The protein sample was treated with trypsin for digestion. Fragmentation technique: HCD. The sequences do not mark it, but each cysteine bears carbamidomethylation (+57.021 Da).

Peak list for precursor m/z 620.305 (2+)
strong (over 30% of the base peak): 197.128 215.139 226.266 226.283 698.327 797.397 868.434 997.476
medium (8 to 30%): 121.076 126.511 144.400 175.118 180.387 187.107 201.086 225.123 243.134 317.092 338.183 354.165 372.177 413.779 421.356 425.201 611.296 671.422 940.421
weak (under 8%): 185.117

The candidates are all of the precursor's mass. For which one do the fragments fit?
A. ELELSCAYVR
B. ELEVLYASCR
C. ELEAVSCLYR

(C)
Ion matches (b and y): 5 for A, 5 for B and 9 for C.

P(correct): 99%
Fragment assignments: 175.12 (y1), 187.11 (int. VS), 201.09 (int. EA), 215.14 (a2), 225.12 (b2-H2O), 243.13 (b2), 338.18 (y2), 354.17 (b3-H2O), 372.18 (b3), 425.20 (b4-H2O), 611.30 (y4), 698.33 (y5), 797.40 (y6), 868.43 (y7), 997.48 (y8)